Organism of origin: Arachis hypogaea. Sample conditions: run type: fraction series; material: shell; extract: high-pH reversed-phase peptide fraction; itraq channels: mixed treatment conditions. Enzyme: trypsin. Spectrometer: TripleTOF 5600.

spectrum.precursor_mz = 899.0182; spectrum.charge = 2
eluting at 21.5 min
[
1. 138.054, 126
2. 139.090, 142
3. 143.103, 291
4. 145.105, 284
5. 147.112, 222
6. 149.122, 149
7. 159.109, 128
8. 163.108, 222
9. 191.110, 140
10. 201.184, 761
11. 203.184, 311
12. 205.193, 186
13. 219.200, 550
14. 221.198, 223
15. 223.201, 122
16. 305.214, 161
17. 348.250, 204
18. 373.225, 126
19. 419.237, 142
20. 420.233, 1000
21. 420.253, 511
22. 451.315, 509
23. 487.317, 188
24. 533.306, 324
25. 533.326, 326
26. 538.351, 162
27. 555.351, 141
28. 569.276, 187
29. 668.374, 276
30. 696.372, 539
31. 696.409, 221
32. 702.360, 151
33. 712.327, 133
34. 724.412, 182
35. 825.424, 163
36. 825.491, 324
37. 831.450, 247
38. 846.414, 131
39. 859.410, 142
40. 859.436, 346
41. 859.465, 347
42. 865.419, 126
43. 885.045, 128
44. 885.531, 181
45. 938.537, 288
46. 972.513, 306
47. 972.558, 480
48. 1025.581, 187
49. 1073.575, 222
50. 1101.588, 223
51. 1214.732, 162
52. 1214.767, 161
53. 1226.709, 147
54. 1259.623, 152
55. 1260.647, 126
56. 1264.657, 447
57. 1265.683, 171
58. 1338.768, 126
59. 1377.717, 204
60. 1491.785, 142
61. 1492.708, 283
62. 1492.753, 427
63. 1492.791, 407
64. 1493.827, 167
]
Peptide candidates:
* (+304.21)-DIYYITGESK(+304.21)	99%
Precursor mass error: +22.3 ppm; Intensity explained: 33%; Bonds covered: 8 of 9; Observed mass: 1796.022 Da
Peaks accounted for:
[
1. 138.054, 126 <unassigned>
2. 139.090, 142 <unassigned>
3. 143.103, 291 <unassigned>
4. 145.105, 284 <unassigned>
5. 147.112, 222 <unassigned>
6. 149.122, 149 <unassigned>
7. 159.109, 128 <unassigned>
8. 163.108, 222 <unassigned>
9. 191.110, 140 <unassigned>
10. 201.184, 761 <unassigned>
11. 203.184, 311 <unassigned>
12. 205.193, 186 <unassigned>
13. 219.200, 550 <unassigned>
14. 221.198, 223 <unassigned>
15. 223.201, 122 <unassigned>
16. 305.214, 161 <unassigned>
17. 348.250, 204 <unassigned>
18. 373.225, 126 <unassigned>
19. 419.237, 142 <unassigned>
20. 420.233, 1000 <b_1+>
21. 420.253, 511 <unassigned>
22. 451.315, 509 <y_1+>
23. 487.317, 188 <unassigned>
24. 533.306, 324 <unassigned>
25. 533.326, 326 <b_2+>
26. 538.351, 162 <y_2+>
27. 555.351, 141 <unassigned>
28. 569.276, 187 <unassigned>
29. 668.374, 276 <a_3+>
30. 696.372, 539 <b_3+>
31. 696.409, 221 <unassigned>
32. 702.360, 151 <unassigned>
33. 712.327, 133 <unassigned>
34. 724.412, 182 <y_4+>
35. 825.424, 163 <unassigned>
36. 825.491, 324 <unassigned>
37. 831.450, 247 <a_4+>
38. 846.414, 131 <unassigned>
39. 859.410, 142 <unassigned>
40. 859.436, 346 <b_4+>
41. 859.465, 347 <unassigned>
42. 865.419, 126 <unassigned>
43. 885.045, 128 <unassigned>
44. 885.531, 181 <unassigned>
45. 938.537, 288 <y_6+>
46. 972.513, 306 <b_5+>
47. 972.558, 480 <unassigned>
48. 1025.581, 187 <unassigned>
49. 1073.575, 222 <b_6+>
50. 1101.588, 223 <y_7+>
51. 1214.732, 162 <unassigned>
52. 1214.767, 161 <unassigned>
53. 1226.709, 147 <unassigned>
54. 1259.623, 152 <b_8+>
55. 1260.647, 126 <unassigned>
56. 1264.657, 447 <y_8+>
57. 1265.683, 171 <unassigned>
58. 1338.768, 126 <unassigned>
59. 1377.717, 204 <y_9+>
60. 1491.785, 142 <unassigned>
61. 1492.708, 283 <unassigned>
62. 1492.753, 427 <unassigned>
63. 1492.791, 407 <unassigned>
64. 1493.827, 167 <unassigned>
]